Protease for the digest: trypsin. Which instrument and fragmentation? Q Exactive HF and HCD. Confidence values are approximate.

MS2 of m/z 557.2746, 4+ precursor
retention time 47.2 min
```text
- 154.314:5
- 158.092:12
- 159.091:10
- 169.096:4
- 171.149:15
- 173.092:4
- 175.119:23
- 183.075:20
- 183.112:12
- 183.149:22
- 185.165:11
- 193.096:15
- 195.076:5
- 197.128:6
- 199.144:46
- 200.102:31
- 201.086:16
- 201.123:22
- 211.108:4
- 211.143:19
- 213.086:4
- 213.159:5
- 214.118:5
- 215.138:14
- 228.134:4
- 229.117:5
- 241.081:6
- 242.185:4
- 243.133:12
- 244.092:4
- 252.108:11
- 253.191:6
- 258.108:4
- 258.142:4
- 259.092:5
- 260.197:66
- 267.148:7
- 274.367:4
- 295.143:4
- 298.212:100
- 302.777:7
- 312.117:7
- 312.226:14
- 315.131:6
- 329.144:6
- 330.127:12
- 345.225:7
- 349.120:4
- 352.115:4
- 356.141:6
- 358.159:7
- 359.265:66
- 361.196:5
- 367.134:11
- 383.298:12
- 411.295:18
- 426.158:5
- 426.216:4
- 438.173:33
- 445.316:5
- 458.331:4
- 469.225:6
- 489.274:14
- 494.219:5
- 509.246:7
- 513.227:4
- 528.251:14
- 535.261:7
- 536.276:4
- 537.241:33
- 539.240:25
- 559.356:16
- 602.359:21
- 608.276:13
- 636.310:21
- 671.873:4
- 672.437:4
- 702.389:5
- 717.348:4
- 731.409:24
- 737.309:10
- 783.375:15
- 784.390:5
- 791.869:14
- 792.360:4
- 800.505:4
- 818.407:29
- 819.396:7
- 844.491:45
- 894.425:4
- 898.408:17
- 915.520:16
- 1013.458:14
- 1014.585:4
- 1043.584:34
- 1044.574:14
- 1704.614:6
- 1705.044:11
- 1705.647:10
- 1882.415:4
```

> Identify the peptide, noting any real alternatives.
HNDAVAEM[Oxidation]AEQVDQLNK[Carbamidomethyl]LK
Reliability: 90%
Lower-ranked matches: none

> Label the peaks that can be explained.
y2-H2O+ 242.185
b2+ 252.108
y2+ 260.197
b3-H2O+ 349.120
b3+ 367.134
b4+ 438.173
y3+ 445.316
a5+ 509.246
b5+ 537.241
y4+ 559.356
b6+ 608.276
y11++ 671.873
y5+ 672.437
b7+ 737.309
y6+ 800.505
y7+ 915.520
y8+ 1014.585